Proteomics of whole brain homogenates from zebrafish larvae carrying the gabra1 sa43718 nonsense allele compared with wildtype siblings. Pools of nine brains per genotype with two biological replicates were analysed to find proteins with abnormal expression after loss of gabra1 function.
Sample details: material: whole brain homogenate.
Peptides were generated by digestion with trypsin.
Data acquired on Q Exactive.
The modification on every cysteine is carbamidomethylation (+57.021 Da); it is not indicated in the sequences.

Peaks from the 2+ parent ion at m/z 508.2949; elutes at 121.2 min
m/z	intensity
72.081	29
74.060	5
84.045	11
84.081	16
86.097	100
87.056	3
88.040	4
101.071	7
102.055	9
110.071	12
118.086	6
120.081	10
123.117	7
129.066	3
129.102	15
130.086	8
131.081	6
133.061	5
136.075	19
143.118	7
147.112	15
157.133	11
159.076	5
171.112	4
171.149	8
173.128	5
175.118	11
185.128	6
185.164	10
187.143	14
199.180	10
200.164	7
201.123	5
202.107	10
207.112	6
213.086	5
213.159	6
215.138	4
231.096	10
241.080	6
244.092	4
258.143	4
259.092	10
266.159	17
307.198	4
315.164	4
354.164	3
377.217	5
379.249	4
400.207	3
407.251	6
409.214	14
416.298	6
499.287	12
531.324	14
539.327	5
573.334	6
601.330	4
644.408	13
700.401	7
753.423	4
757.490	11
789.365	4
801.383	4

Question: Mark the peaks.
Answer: L/I immonium = 86.097, K-17 immonium = 84.081, y1-18 = 129.102, y1 = 147.112, y4 = 531.324, y5 = 644.408, parent-18^2 = 499.287, E-18 immonium = 84.045, y6 = 757.490, b2 = 259.092, a2 = 231.096, a1 = 102.055, y1-17 = 130.086, y3 = 416.298, b2-18 = 241.080, D immonium = 88.040, y6^2 = 379.249, b3-18 = 354.164

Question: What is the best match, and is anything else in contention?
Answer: EELIDRLK (confidence 99%)

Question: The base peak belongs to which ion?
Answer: Ion L/I immonium is the peak at m/z 86.097: the immonium ion of leucine or isoleucine.

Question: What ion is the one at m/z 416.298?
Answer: The ion at m/z 416.298 is y3, corresponding to the last 3 residues (RLK), charge 1+.

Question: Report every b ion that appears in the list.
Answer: b2.